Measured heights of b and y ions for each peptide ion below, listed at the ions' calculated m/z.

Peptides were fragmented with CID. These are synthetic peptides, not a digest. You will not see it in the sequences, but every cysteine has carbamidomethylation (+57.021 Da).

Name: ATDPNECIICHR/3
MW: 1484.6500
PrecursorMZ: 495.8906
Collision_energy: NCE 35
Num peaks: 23
173.09 6 b2
175.12 1 y1
288.12 3 b3
293.15 1 y4++
312.18 1 y2
349.69 1 y5++
385.17 1 b4
429.71 1 y6++
472.21 5 y3
499.21 1 b5
551.25 2 y8++
585.29 2 y4
599.78 51 y9++
628.26 1 b6
656.28 1 b11++
657.29 100 y10++
698.38 1 y5
707.81 10 y11++
788.29 1 b7
858.41 1 y6
901.37 1 b8
987.45 1 y7
1311.55 1 b11

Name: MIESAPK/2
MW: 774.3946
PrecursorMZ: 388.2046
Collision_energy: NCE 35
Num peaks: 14
147.11 1 y1
201.62 1 y4++
244.17 5 y2
245.13 34 b2
266.14 1 y5++
315.20 2 y3
322.68 1 y6++
374.17 6 b3
402.23 10 y4
461.21 2 b4
531.28 100 y5
532.24 24 b5
629.30 1 b6
644.36 21 y6

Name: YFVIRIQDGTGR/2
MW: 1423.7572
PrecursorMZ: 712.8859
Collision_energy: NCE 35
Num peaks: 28
232.14 1 y2
311.14 8 b2
317.15 1 y6++
333.19 1 y3
390.21 60 y4
396.74 1 b6++
410.21 3 b3
451.74 1 y8++
505.24 3 y5
508.29 1 y9++
518.28 1 b8++
523.29 1 b4
557.82 1 y10++
597.32 1 b10++
631.35 1 y11++
633.30 3 y6
679.39 6 b5
746.38 8 y7
792.48 2 b6
902.48 1 y8
920.54 4 b7
1015.56 1 y9
1035.56 100 b8
1092.58 1 b9
1114.63 1 y10
1193.63 2 b10
1250.65 3 b11
1261.70 1 y11

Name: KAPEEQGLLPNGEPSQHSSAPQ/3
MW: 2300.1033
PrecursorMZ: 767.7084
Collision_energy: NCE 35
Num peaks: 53
244.13 9 y2
278.14 1 b5++
297.19 1 b3
315.17 1 y3
342.17 1 b6++
402.20 1 y4
421.19 1 y8++
426.23 1 b4
427.22 1 b8++
469.72 8 y9++
483.77 1 b9++
489.23 1 y5
532.29 1 b10++
534.24 1 y10++
555.28 1 b5
562.75 1 y11++
589.31 1 b11++
617.82 1 b12++
626.29 1 y6
668.30 33 y13++
682.35 14 b13++
683.34 4 b6
724.84 8 y14++
730.87 1 b14++
740.36 3 b7
754.35 2 y7
774.39 1 b15++
781.38 1 y15++
809.89 1 y16++
838.42 2 b16++
841.38 1 y8
853.44 4 b8
873.92 1 y17++
906.95 1 b17++
938.43 17 y9
938.45 17 y18++
950.46 1 b18++
966.53 19 b9
993.98 8 b19++
1029.50 100 b20++
1051.49 2 y20++
1063.58 1 b10
1067.48 1 y10
1078.02 3 b21++
1087.01 4 y21++
1124.50 1 y11
1177.62 1 b11
1234.64 1 b12
1238.54 1 y12
1335.59 2 y13
1363.69 3 b13
1448.68 1 y14
1675.83 1 b16

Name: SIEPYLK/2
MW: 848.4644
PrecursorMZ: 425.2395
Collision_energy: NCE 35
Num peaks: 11
147.11 1 y1
201.12 29 b2
260.20 1 y2
325.18 1 y5++
330.17 7 b3
381.72 2 y6++
520.31 18 y4
590.28 1 b5
649.36 100 y5
703.37 2 b6
762.44 1 y6

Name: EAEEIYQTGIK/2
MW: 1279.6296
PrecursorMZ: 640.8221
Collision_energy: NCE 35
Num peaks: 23
201.09 1 b2
260.20 2 y2
317.22 5 y3
330.13 3 b3
355.20 1 y6++
411.74 1 y7++
418.27 16 y4
459.17 4 b4
476.26 1 y8++
540.78 5 y9++
546.32 23 y5
572.26 14 b5
576.30 1 y10++
709.39 100 y6
735.32 4 b6
822.47 24 y7
863.38 3 b7
951.51 12 y8
964.43 2 b8
1021.45 1 b9
1080.56 4 y9
1134.53 5 b10
1151.59 1 y10

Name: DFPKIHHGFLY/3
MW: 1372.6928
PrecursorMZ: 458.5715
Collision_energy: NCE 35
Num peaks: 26
182.08 45 y1
244.63 1 b4++
263.10 10 b2
295.17 6 y2
301.17 1 b5++
318.66 1 y5++
360.16 1 b3
369.70 1 b6++
387.19 1 y6++
438.23 1 b7++
443.73 3 y7++
466.74 37 b8++
499.26 1 y4
507.78 1 y8++
540.27 36 b9++
596.82 100 b10++
601.33 1 b5
629.84 1 y10++
636.31 1 y5
738.39 1 b6
773.37 1 y6
875.45 1 b7
886.46 1 y7
932.47 1 b8
1014.55 1 y8
1079.54 1 b9

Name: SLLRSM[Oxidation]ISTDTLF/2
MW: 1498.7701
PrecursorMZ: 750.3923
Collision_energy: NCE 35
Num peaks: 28
279.17 10 y2
314.21 1 b3
380.22 3 y3
409.23 1 b7++
452.75 3 b8++
470.31 13 b4
495.24 5 y4
503.27 2 b9++
557.34 8 b5
560.79 10 b10++
593.79 31 y10++
596.29 8 y5
611.31 92 b11++
650.33 80 y11++
667.85 100 b12++
683.32 21 y6
704.38 18 b6
796.41 5 y7
817.46 48 b7
904.49 18 b8
943.44 2 y8
1005.54 17 b9
1030.48 6 y9
1120.57 12 b10
1186.58 4 y10
1221.61 36 b11
1299.66 1 y11
1334.70 4 b12

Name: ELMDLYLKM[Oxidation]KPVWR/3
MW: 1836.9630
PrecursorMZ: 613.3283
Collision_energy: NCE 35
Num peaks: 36
175.12 2 y1
181.10 1 y2++
230.64 1 y3++
243.13 7 b2
279.16 10 y4++
343.21 4 y5++
361.20 6 y2
374.17 2 b3
416.73 10 y6++
460.27 4 y3
480.78 16 y7++
489.20 14 b4
503.77 2 b8++
537.32 23 y8++
557.32 83 y4
577.29 9 b9++
602.29 9 b5
618.85 21 y9++
641.33 2 b10++
675.39 61 y10++
685.41 5 y5
689.86 1 b11++
732.91 60 y11++
739.39 5 b12++
765.35 3 b6
798.43 100 y12++
832.43 7 b13++
832.45 7 y6
854.97 2 y13++
878.43 2 b7
960.54 2 y7
1006.53 1 b8
1073.63 1 y8
1153.56 1 b9
1236.69 1 y9
1281.66 1 b10